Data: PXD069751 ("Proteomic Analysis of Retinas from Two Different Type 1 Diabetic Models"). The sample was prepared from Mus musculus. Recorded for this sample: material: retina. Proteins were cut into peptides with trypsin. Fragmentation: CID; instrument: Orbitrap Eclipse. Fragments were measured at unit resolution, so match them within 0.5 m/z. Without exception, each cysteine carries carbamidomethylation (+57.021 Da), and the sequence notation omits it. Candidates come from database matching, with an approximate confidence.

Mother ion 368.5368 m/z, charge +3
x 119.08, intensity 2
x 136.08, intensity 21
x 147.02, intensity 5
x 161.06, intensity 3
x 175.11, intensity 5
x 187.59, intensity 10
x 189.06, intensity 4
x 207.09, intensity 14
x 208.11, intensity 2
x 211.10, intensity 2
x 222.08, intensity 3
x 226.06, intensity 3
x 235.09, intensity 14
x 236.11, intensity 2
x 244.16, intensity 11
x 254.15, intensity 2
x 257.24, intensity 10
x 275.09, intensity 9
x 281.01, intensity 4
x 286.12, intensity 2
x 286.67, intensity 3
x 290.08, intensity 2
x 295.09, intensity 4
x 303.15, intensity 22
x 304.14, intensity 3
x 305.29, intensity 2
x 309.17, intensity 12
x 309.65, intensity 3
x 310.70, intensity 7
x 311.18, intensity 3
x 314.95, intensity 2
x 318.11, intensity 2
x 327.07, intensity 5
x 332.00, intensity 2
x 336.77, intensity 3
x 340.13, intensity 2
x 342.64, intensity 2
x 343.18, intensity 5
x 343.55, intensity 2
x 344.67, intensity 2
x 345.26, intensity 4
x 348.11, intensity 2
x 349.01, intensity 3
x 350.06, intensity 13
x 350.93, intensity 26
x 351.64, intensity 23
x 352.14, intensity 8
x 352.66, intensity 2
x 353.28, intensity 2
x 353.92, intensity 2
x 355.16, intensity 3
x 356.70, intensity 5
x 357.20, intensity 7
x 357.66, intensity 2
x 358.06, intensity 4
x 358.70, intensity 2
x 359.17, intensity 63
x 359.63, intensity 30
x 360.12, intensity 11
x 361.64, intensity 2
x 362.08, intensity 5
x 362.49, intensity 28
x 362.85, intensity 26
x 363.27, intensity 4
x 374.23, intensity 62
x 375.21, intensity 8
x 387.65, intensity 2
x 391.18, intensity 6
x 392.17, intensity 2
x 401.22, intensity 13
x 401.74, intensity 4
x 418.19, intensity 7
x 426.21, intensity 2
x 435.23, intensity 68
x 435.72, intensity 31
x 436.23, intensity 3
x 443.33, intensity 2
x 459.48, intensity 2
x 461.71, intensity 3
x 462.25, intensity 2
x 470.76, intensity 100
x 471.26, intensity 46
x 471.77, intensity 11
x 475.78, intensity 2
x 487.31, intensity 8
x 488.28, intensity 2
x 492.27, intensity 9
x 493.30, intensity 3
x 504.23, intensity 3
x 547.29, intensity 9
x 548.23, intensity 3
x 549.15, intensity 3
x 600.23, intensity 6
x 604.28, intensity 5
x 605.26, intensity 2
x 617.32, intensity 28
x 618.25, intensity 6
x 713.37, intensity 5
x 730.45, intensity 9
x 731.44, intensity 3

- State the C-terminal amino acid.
  Arginine, R.

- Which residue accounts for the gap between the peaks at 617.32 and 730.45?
  Subtraction gives 113.13, which matches the residue mass of leucine or isoleucine (L/I) (113.08).

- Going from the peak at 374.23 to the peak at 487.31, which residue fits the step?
  A difference of 113.08 is observed; it matches leucine or isoleucine (L/I), residue mass 113.08.

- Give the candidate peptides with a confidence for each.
  YARPEIAQR - confident, 99%

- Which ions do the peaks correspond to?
  Y immonium at 136.08; y1 at 175.11; a2 at 207.09; b2 at 235.09; y4^2+ at 244.16; y2 at 303.15; b5^2+ or y5^2+ at 309.17; precursor-18^3+ at 362.49; y3 at 374.23; y3 iso1 at 375.21; b3 at 391.18; b7^2+ at 401.22; y7^2+ at 435.23; y8^2+ at 470.76; y4 at 487.31; b5 at 617.32; b5 iso1 at 618.25; b6 at 730.45; b6 iso1 at 731.44

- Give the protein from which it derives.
  Retinol-binding protein 3 (Rbp3, P49194), residues 649 to 657.

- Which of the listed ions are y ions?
  y1, y2, y3, y4, y7 and y8.

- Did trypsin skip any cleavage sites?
  Zero missed sites.